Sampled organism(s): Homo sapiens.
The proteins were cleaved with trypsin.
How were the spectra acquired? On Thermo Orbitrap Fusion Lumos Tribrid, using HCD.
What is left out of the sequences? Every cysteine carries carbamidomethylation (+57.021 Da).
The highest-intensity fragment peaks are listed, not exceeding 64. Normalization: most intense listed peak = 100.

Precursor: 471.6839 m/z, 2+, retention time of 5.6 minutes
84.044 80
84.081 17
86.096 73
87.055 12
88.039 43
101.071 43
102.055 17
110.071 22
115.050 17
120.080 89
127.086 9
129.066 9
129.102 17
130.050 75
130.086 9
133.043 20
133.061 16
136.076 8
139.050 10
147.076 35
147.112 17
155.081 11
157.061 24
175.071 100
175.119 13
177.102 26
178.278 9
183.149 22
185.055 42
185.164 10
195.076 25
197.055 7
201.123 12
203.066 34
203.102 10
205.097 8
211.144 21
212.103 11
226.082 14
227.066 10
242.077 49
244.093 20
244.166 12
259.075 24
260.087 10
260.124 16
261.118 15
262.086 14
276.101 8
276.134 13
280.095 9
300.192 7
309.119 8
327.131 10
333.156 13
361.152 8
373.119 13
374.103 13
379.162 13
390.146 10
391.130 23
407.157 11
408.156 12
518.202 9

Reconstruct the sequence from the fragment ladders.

Given a precursor m/z of 471.6839 and a charge of 2+, the neutral mass equals 941.353 Da.

y-ion series, C-terminus onward, starting at 19.018 (water plus a proton):
y1 147.076: +128.058 = Q
y2 261.118: +114.042 = N
y3 408.156: +147.038 = M(+15.99)
Beyond the last y ion, up to the whole peptide (MH+): 534.20 = a gap, not read here

The b series is read from the N-terminus and starts from a proton (1.007):
b2 203.066: +202.059 = tentatively A + M, or D + S, order unknown
b3 260.087: +57.021 = G
b4 407.157: +147.070 = F

b 407.157 plus y 408.156 differs from the neutral mass plus two protons by 128.05 = Q

The steps fix <202.059>GFQM[+15.9949]NQ, where a mass stands for residues that they leave open.

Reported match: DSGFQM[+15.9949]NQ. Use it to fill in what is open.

202.059 Da is DS, whose residues add up to 202.059.
Peptide mass: 941.355 Da (calculated).

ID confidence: very high
Peaks accounted for: {"147.076": "y1+", "261.118": "y2+", "408.156": "y3+", "203.066": "b2+", "260.087": "b3+", "407.157": "b4+", "129.066": "y1-H2O+", "130.050": "y1-NH3+", "244.093": "y2-NH3+", "390.146": "y3-H2O+", "391.130": "y3-NH3+", "518.202": "y4-H2O+", "185.055": "b2-H2O+", "242.077": "b3-H2O+", "88.039": "a1+", "175.071": "a2+", "379.162": "a4+", "177.102": "internal-GF-CO", "205.097": "internal-GF", "262.086": "internal-M[+15.9949]N", "276.101": "internal-QM[+15.9949]", "276.134": "internal-FQ", "333.156": "internal-GFQ", "84.044": "immonium Q-NH3", "87.055": "immonium N", "101.071": "immonium Q", "120.080": "immonium F"}